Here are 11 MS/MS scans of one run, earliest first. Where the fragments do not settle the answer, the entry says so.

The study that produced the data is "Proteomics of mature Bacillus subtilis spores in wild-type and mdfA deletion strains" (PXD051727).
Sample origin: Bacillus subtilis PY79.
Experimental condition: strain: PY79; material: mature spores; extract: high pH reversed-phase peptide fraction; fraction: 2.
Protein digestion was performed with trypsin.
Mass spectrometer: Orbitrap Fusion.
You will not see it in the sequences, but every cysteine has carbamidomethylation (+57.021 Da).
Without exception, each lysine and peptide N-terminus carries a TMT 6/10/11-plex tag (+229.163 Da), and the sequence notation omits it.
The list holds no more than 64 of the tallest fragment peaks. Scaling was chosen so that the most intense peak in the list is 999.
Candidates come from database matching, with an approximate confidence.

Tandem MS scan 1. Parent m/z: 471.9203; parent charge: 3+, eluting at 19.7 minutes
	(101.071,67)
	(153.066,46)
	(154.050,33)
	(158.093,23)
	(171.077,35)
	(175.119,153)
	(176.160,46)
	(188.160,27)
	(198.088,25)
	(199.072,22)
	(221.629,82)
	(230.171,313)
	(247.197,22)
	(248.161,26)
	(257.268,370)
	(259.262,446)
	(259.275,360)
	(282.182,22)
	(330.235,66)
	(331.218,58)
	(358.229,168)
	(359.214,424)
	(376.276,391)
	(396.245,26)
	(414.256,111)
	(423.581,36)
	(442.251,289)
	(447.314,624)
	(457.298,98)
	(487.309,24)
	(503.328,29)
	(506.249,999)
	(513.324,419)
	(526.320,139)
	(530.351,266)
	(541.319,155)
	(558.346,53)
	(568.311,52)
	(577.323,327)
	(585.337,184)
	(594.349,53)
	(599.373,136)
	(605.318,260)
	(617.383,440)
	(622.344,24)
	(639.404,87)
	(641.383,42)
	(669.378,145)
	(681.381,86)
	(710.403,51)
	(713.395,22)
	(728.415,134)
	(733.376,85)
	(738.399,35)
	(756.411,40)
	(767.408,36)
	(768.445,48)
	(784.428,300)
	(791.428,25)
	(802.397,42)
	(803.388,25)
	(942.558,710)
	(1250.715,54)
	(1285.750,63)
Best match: EM(ox)VQSM(ox)AK - 99%
Modifications: oxidation on M2 and oxidation on M6 | Formula: C53[13C]8H106N12[15N]2O19S2 | Calculated monoisotopic mass: 1412.7409 Da | Explained intensity: 51% | Cleavages seen: 7 of 7 | Measured neutral mass: 1412.739 Da
Interpreted peaks: 101.071 -> imm Q, 230.171 -> intact tag, 331.218 -> a1, 359.214 -> b1, 376.276 -> y1, 442.251 -> b2-CH4SO, 447.314 -> y2, 506.249 -> b2, 530.351 -> y3-CH4SO, 541.319 -> b3-CH4SO, 577.323 -> a3, 594.349 -> y3, 605.318 -> b3, 617.383 -> y4-CH4SO, 669.378 -> b4-CH4SO, 681.381 -> y4, 733.376 -> b4, 756.411 -> b5-CH4SO, 791.428 -> y5-H2O, 802.397 -> b5-H2O, 803.388 -> b5-NH3

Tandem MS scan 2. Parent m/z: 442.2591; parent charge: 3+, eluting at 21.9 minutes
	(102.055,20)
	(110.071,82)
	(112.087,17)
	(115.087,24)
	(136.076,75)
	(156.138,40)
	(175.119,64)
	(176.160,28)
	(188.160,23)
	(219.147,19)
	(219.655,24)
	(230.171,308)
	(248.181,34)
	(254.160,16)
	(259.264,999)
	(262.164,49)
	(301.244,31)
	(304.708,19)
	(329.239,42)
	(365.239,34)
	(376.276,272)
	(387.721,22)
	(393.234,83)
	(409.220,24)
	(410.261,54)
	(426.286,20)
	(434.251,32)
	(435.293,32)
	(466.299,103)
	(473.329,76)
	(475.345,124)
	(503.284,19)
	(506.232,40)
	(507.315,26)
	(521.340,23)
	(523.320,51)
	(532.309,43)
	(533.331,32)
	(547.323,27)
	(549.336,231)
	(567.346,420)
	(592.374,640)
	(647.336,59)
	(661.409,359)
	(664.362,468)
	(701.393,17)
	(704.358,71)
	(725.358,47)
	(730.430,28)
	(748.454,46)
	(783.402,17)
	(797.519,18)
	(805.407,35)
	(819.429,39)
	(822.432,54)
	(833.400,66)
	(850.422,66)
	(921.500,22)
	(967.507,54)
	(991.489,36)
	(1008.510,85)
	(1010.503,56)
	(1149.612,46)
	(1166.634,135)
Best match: YRDGEVK - 95%
Modifications: only the fixed ones | Formula: C53[13C]8H99N13[15N]2O17 | Calculated monoisotopic mass: 1323.7552 Da | Explained intensity: 39% | Cleavages seen: 5 of 6 | Measured neutral mass: 1323.755 Da
Interpreted peaks: 102.055 -> imm E, 112.087 -> imm R-NH3, 136.076 -> imm Y, 230.171 -> intact tag, 365.239 -> a1, 376.276 -> y1, 393.234 -> b1, 475.345 -> y2, 521.340 -> a2, 532.309 -> b2-NH3, 549.336 -> b2, 647.336 -> b3-NH3, 661.409 -> y4, 664.362 -> b3, 704.358 -> b4-NH3, 822.432 -> a5, 833.400 -> b5-NH3, 850.422 -> b5

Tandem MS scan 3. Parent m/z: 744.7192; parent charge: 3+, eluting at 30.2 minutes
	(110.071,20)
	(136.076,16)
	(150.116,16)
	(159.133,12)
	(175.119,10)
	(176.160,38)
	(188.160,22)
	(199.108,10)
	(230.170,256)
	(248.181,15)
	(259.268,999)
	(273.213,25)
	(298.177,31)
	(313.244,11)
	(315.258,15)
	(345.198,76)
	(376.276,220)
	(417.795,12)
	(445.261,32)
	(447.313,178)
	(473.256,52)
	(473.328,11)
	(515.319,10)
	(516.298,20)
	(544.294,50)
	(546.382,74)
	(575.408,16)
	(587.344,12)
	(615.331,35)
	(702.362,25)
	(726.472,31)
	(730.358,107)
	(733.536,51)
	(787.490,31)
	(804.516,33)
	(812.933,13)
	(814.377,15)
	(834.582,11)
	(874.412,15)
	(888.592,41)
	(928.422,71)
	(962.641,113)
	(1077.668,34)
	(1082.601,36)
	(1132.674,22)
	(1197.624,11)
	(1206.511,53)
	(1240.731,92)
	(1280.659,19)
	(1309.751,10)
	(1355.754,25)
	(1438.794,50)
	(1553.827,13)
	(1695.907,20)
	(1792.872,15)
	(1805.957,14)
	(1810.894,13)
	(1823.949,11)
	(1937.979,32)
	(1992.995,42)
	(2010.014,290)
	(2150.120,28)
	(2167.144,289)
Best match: DQAADM(ox)DYDQTKK - 99%
Modifications: oxidation on M6 | Formula: C86[13C]12H157N20[15N]3O33S | Calculated monoisotopic mass: 2231.1348 Da | Explained intensity: 37% | Cleavages seen: 12 of 12 | Measured neutral mass: 2231.136 Da
Interpreted peaks: 136.076 -> imm Y, 230.170 -> intact tag, 345.198 -> b1, 376.276 -> y1, 417.795 -> y3++, 445.261 -> a2, 473.256 -> b2, 516.298 -> a3, 544.294 -> b3, 615.331 -> b4, 702.362 -> a5, 730.358 -> b5, 733.536 -> y2, 834.582 -> y3, 928.422 -> b7-CH4SO, 962.641 -> y4, 1077.668 -> y5, 1206.511 -> b9-CH4SO, 1240.731 -> y6, 1355.754 -> y7, 1438.794 -> y8-CH4SO, 1553.827 -> y9-CH4SO, 1695.907 -> y11-CH4SO, 1792.872 -> b12-CH4SO, 1823.949 -> y12-CH4SO

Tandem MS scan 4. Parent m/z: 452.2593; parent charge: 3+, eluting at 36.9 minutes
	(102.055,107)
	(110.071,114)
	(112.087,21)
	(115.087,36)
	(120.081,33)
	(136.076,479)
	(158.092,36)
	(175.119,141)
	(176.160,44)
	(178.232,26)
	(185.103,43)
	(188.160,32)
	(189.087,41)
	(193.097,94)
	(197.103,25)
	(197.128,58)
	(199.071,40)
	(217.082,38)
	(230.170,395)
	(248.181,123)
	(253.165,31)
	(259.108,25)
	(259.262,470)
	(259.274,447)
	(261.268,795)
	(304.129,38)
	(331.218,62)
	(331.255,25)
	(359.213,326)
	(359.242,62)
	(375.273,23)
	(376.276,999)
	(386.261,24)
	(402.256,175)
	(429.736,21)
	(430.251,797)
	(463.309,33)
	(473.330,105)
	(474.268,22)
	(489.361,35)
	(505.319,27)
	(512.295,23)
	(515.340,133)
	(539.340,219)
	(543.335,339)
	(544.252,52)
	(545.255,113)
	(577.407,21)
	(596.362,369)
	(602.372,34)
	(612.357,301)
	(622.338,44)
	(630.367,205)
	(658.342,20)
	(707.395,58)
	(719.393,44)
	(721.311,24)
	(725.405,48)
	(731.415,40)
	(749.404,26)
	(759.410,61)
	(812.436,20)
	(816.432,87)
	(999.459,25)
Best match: EAISEGYK - 99%
Modifications: only the fixed ones | Formula: C55[13C]8H101N11[15N]2O19 | Calculated monoisotopic mass: 1353.7546 Da | Explained intensity: 61% | Cleavages seen: 7 of 7 | Measured neutral mass: 1353.756 Da
Interpreted peaks: 102.055 -> imm E, 136.076 -> imm Y, 189.087 -> int(SE-CO), 199.071 -> int(SE-H2O), 217.082 -> int(SE), 230.170 -> intact tag, 331.218 -> a1, 359.213 -> b1, 376.276 -> y1, 402.256 -> a2, 430.251 -> b2, 515.340 -> a3, 539.340 -> y2, 543.335 -> b3, 596.362 -> y3, 602.372 -> a4, 612.357 -> b4-H2O, 630.367 -> b4, 707.395 -> y4-H2O, 725.405 -> y4, 731.415 -> a5, 759.410 -> b5, 812.436 -> y5, 816.432 -> b6

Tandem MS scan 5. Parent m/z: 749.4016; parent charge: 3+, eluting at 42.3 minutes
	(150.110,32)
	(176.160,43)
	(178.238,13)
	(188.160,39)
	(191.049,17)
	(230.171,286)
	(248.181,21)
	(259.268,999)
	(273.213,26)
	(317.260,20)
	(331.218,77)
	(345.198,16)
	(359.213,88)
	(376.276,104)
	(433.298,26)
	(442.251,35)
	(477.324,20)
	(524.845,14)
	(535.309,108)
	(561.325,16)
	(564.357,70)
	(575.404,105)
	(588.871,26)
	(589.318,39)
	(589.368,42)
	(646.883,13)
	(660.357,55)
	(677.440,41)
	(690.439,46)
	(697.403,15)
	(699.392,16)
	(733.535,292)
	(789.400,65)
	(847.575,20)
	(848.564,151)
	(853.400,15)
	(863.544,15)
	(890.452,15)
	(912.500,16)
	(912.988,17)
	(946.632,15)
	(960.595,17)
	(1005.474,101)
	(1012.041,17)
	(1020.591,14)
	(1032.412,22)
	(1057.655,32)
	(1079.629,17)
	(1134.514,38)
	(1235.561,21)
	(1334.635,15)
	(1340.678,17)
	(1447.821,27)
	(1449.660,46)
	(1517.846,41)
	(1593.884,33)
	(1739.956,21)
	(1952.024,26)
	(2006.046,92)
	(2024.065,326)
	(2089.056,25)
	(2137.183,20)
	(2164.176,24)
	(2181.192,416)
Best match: DNQQQSQMPPSVISTK - 90%
Modifications: only the fixed ones | Formula: C89[13C]8H162N24[15N]2O32S | Calculated monoisotopic mass: 2245.1778 Da | Explained intensity: 13% | Cleavages seen: 8 of 15 | Measured neutral mass: 2245.183 Da
Interpreted peaks: 230.171 -> intact tag, 345.198 -> b1, 376.276 -> y1, 477.324 -> y2, 564.357 -> y3, 677.440 -> y4, 863.544 -> y6, 960.595 -> y7, 1057.655 -> y8

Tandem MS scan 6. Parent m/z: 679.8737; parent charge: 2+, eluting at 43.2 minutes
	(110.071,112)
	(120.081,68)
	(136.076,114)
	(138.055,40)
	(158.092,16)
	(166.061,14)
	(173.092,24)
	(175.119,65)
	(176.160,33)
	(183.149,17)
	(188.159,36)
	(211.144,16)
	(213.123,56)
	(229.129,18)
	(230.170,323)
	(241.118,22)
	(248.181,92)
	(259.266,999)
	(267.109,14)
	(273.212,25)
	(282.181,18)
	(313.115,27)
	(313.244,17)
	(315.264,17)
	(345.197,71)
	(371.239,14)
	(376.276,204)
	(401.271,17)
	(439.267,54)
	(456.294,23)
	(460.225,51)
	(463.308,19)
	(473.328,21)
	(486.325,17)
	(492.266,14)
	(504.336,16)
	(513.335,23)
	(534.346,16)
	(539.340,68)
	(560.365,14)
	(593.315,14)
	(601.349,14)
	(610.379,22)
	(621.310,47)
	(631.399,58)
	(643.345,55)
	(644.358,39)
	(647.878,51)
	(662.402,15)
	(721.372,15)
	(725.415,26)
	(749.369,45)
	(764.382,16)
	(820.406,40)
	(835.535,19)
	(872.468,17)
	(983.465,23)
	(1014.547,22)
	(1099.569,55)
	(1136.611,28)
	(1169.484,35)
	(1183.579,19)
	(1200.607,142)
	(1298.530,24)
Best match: DFEQAYK - 99%
Modifications: only the fixed ones | Formula: C57[13C]8H97N11[15N]2O18 | Calculated monoisotopic mass: 1357.7284 Da | Explained intensity: 30% | Cleavages seen: 6 of 6 | Measured neutral mass: 1357.733 Da
Interpreted peaks: 120.081 -> imm F, 136.076 -> imm Y, 230.170 -> intact tag, 345.197 -> b1, 376.276 -> y1, 492.266 -> b2, 539.340 -> y2, 593.315 -> a3, 610.379 -> y3, 621.310 -> b3, 721.372 -> a4, 749.369 -> b4, 820.406 -> b5, 983.465 -> b6, 1014.547 -> y6

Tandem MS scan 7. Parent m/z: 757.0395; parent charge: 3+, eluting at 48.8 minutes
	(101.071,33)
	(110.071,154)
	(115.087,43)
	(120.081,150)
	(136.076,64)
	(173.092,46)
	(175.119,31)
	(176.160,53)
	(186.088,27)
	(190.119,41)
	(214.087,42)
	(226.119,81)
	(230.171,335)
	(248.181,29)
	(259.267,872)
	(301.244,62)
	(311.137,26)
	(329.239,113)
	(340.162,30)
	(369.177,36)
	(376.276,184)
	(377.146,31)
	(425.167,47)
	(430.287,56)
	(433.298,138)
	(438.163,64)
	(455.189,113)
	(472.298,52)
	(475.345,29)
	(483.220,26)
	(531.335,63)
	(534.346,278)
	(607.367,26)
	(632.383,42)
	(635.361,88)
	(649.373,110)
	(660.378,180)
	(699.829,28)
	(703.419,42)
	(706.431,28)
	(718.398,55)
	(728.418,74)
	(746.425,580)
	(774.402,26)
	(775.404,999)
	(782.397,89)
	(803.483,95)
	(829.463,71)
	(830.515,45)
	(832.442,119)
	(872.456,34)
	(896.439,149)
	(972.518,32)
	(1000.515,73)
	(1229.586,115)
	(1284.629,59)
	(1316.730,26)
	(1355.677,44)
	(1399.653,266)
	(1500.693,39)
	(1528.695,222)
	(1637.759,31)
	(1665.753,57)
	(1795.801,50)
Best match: VTTEDPQNDFM(ox)PDTGK - 99%
Modifications: oxidation on M11 | Formula: C91[13C]8H155N21[15N]2O35S | Calculated monoisotopic mass: 2268.0986 Da | Explained intensity: 55% | Cleavages seen: 13 of 15 | Measured neutral mass: 2268.097 Da
Interpreted peaks: 101.071 -> imm Q, 120.081 -> imm F, 226.119 -> int(PQ), 230.171 -> intact tag, 301.244 -> a1, 329.239 -> b1, 340.162 -> int(PQN), 376.276 -> y1, 377.146 -> int(NDF), 430.287 -> b2, 433.298 -> y2, 455.189 -> int(DPQN), 531.335 -> b3, 534.346 -> y3, 632.383 -> a4, 649.373 -> y4, 660.378 -> b4, 728.418 -> y5-H2O, 746.425 -> y5, 775.404 -> b5, 829.463 -> y6-CH4SO, 872.456 -> b6, 972.518 -> a7, 1000.515 -> b7, 1229.586 -> b9

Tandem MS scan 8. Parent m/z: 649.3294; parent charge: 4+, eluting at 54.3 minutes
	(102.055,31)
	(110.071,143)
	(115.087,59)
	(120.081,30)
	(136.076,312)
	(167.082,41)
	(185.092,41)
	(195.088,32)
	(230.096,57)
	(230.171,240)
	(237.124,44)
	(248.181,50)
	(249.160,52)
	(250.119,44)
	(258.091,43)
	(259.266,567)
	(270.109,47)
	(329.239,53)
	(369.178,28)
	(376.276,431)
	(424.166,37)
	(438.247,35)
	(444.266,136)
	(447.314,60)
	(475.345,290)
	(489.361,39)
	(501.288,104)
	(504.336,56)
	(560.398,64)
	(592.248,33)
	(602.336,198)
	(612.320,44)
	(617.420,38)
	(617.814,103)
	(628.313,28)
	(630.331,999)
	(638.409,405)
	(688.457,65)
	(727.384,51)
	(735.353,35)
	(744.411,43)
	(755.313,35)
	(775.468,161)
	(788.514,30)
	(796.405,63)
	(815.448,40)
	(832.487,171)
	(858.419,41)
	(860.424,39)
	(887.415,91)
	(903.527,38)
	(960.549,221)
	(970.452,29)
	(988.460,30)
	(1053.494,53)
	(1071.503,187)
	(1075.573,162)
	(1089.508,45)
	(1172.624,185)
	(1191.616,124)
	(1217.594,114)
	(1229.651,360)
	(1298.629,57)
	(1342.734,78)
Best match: VDGEPCTTYIGPDGAGHYVK - 99%
Modifications: only the fixed ones | Formula: C109[13C]8H178N26[15N]2O36S | Calculated monoisotopic mass: 2593.2888 Da | Explained intensity: 71% | Cleavages seen: 19 of 19 | Measured neutral mass: 2593.288 Da
Interpreted peaks: 102.055 -> imm E, 110.071 -> imm H, 136.076 -> imm Y, 195.088 -> int(GH), 230.096 -> int(PC-CO), 230.171 -> intact tag, 258.091 -> int(PC), 270.109 -> int(GPD), 329.239 -> b1, 376.276 -> y1, 444.266 -> b2, 475.345 -> y2, 501.288 -> b3, 602.336 -> a4, 612.320 -> b4-H2O, 630.331 -> b4, 638.409 -> y3, 727.384 -> b5, 775.468 -> y4, 832.487 -> y5, 887.415 -> b6, 903.527 -> y6, 960.549 -> y7, 970.452 -> b7-H2O, 988.460 -> b7, 1071.503 -> b8-H2O, 1075.573 -> y8, 1089.508 -> b8, 1172.624 -> y9, 1229.651 -> y10, 1342.734 -> y11

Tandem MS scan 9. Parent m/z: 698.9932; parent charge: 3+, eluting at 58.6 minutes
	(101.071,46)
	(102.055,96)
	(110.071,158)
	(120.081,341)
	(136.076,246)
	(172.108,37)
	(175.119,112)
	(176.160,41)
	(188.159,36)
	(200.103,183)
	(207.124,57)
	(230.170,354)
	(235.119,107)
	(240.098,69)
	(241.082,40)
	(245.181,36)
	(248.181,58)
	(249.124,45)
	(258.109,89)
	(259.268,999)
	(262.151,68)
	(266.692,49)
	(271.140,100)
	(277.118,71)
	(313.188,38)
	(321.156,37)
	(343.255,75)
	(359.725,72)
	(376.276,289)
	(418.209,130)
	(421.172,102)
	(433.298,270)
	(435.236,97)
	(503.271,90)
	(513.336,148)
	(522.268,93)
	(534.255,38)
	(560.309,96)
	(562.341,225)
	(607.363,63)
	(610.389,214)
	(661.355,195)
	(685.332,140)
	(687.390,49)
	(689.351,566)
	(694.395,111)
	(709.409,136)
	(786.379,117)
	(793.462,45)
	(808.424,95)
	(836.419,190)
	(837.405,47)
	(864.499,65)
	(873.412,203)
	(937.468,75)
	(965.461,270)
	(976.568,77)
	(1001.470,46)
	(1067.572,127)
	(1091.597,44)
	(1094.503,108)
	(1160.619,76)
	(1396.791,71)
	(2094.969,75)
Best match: LCGEFEEQSTYSPYR - 50% or ICGEFEEQSTYSPYR - 50%
I/L variants: identical fragment masses.
Measured neutral mass: 2093.958 Da
Interpreted peaks under the best match: 101.071 -> imm Q, 102.055 -> imm E, 120.081 -> imm F, 136.076 -> imm Y, 175.119 -> y1, 230.170 -> intact tag, 321.156 -> y2-NH3, 343.255 -> b1, 418.209 -> y3-NH3, 435.236 -> y3, 522.268 -> y4, 560.309 -> b3, 661.355 -> a4, 685.332 -> y5, 689.351 -> b4, 786.379 -> y6, 808.424 -> a5, 836.419 -> b5, 873.412 -> y7, 937.468 -> a6, 965.461 -> b6, 1001.470 -> y8, 1094.503 -> b7, 2094.969 -> precursor

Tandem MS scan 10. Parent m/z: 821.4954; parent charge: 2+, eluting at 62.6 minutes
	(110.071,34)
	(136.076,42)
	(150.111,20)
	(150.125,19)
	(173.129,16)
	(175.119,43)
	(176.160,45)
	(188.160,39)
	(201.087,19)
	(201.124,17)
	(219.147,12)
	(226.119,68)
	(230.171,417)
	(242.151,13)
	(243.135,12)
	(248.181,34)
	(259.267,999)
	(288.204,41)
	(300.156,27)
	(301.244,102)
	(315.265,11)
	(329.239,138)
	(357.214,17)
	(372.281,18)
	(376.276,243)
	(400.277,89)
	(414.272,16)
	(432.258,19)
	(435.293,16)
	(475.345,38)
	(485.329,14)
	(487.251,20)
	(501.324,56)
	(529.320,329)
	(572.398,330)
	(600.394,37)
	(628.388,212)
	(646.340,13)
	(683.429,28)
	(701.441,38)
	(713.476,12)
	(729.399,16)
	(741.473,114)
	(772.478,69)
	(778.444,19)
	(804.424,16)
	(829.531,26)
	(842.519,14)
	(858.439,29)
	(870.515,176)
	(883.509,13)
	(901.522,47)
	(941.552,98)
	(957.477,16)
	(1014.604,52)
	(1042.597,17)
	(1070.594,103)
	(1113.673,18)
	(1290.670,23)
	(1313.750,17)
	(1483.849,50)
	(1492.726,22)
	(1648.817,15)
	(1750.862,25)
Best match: VAEVIEAEPVK - 99%
Modifications: only the fixed ones | Formula: C69[13C]8H130N14[15N]2O22 | Calculated monoisotopic mass: 1640.9755 Da | Explained intensity: 61% | Cleavages seen: 10 of 10 | Measured neutral mass: 1640.976 Da
Interpreted peaks: 201.087 -> int(AE), 230.171 -> intact tag, 243.135 -> int(IE), 300.156 -> int(AEV), 301.244 -> a1, 329.239 -> b1, 372.281 -> a2, 376.276 -> y1, 400.277 -> b2, 475.345 -> y2, 501.324 -> a3, 529.320 -> b3, 572.398 -> y3, 600.394 -> a4, 628.388 -> b4, 683.429 -> y4-H2O, 701.441 -> y4, 713.476 -> a5, 741.473 -> b5, 772.478 -> y5, 842.519 -> a6, 870.515 -> b6, 883.509 -> y6-H2O, 901.522 -> y6, 941.552 -> b7, 1014.604 -> y7, 1042.597 -> a8, 1070.594 -> b8, 1113.673 -> y8, 1313.750 -> y10

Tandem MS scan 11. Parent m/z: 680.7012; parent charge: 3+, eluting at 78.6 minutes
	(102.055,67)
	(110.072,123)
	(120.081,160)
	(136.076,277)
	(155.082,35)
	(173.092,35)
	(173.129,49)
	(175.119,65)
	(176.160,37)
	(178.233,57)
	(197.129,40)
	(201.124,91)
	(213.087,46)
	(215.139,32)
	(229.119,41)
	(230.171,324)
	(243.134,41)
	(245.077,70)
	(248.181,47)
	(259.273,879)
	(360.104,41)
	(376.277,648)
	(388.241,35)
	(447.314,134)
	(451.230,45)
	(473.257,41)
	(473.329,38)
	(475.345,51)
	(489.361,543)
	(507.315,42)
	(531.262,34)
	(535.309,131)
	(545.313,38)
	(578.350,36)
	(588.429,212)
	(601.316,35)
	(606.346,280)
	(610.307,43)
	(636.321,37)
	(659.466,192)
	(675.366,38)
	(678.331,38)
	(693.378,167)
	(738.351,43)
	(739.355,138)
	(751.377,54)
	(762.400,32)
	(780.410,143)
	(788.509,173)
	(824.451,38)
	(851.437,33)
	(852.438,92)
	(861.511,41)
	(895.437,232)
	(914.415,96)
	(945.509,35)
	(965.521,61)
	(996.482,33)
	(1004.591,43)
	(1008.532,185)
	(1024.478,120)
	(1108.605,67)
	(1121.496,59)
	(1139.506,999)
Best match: GTFASSDEDIEAVLK - 99%
Modifications: only the fixed ones | Formula: C84[13C]8H148N18[15N]2O31 | Calculated monoisotopic mass: 2039.0828 Da | Explained intensity: 61% | Cleavages seen: 13 of 14 | Measured neutral mass: 2039.082 Da
Interpreted peaks: 102.055 -> imm E, 120.081 -> imm F, 201.124 -> int(DI-CO), 215.139 -> int(IE-CO), 229.119 -> int(DI), 230.171 -> intact tag, 243.134 -> int(IE), 245.077 -> int(DE), 360.104 -> int(DED), 376.277 -> y1, 388.241 -> b2, 489.361 -> y2, 507.315 -> a3, 535.309 -> b3, 578.350 -> a4, 588.429 -> y3, 606.346 -> b4, 659.466 -> y4, 675.366 -> b5-H2O, 693.378 -> b5, 762.400 -> b6-H2O, 780.410 -> b6, 788.509 -> y5, 895.437 -> b7, 996.482 -> a8, 1024.478 -> b8, 1121.496 -> b9-H2O, 1139.506 -> b9